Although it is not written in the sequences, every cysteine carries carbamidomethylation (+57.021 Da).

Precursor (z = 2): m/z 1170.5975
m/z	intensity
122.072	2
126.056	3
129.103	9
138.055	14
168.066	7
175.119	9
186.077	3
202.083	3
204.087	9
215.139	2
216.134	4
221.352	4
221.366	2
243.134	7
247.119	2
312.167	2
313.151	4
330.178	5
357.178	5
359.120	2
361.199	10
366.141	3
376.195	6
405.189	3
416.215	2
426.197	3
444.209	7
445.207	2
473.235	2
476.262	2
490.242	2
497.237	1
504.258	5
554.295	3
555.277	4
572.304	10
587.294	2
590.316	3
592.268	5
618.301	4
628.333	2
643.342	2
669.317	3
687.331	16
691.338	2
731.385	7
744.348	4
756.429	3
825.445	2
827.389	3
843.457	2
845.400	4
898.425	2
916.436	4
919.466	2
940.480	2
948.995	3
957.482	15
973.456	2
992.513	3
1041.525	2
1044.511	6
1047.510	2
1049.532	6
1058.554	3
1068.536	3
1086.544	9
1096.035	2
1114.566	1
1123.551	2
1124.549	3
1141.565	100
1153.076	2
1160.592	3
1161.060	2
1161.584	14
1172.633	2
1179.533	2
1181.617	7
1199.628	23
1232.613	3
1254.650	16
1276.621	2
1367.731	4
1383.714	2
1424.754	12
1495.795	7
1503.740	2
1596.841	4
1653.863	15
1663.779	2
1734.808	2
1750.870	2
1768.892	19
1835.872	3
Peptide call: LENSKN(deam)GTAGLIPSPELQEWR
Posterior probability: 99%
PTMs: deamidation on N6
Chemical formula: C102H162N28O35
Theoretical neutral mass: 2339.1757 Da
Mass error: +2.0 ppm
Explained intensity: 75%
Backbone bonds with an ion: 18 of 20
Source protein: Peripheral plasma membrane protein CASK (CASK, O14936)
Location: 661-681
Measured neutral mass: 2339.180 Da
Residues whose order the peaks leave open: L1-E2, P15-E16
Assigned peaks: y1 175.119, internal-NS 202.083, a2 215.139, internal-SK 216.134, b2 243.134, internal-NSK-H2O 312.167, internal-NSK 330.178, b3 357.178, y2 361.199, a4 416.215, b4-H2O 426.197, b4 444.209, internal-NSKN(deam) 445.207, y3 490.242, b5-H2O 554.295, b5-NH3 555.277, b5 572.304, y4 618.301, b6-H2O 669.317, b6 687.331, y5 731.385, b7 744.348, b8-H2O 827.389, b8 845.400, b9-H2O 898.425, b9 916.436, y17-NH3++ 940.480, y17++ 948.995, y7 957.482, b10 973.456, y18++ 992.513, y8 1044.511, y19++ 1049.532, a11 1058.554, b11-H2O 1068.536, b11 1086.544, y9-H2O 1123.551, y9-NH3 1124.549, y9 1141.565, p-H2O++ 1161.584, b12-H2O 1181.617, b12 1199.628, y10 1254.650, y11 1367.731, b14 1383.714, y12 1424.754, y13 1495.795, y14 1596.841, y15 1653.863, y16-H2O 1750.870, y16 1768.892

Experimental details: The sample was obtained from Homo sapiens. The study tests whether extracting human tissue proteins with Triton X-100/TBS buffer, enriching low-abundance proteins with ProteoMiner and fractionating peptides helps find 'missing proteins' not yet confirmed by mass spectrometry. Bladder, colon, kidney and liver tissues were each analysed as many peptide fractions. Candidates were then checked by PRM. Experimental condition: material: kidney tissue; method: LC-MS/MS, Q Exactive HF. The digest was prepared with trypsin. Spectra were acquired by HCD fragmentation.